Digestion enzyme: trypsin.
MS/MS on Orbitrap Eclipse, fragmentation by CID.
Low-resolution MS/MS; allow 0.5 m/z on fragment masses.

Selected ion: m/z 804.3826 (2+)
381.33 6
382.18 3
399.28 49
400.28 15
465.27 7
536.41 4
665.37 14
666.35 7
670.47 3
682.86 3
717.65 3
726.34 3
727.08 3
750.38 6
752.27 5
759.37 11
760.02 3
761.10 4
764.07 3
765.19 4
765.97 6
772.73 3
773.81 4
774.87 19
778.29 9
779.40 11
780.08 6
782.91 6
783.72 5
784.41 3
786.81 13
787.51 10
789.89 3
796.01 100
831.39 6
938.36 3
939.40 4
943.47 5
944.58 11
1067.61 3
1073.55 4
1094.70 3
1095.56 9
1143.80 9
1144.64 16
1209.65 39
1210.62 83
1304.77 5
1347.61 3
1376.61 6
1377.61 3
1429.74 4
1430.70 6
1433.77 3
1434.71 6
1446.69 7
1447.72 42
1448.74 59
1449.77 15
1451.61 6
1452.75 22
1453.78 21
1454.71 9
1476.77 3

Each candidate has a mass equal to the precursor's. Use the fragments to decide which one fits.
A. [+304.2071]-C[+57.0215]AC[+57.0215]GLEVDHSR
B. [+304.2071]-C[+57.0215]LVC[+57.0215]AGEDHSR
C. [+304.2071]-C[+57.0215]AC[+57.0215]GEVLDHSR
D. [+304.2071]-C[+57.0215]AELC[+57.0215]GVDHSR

Which one? D, [+304.2071]-C[+57.0215]AELC[+57.0215]GVDHSR.

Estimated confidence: 99%
Fragment annotation: 399.28 = y3, 670.47 = y6, 943.47 = y8, 465.27 = b1, 536.41 = b2, 665.37 = b3, 778.29 = b4, 938.36 = b5, 1094.70 = b7, 1209.65 = b8, 1433.77 = b10, 381.33 = y3-H2O, 750.38 = a4, 400.28 = y3 iso1, 666.35 = b3 iso1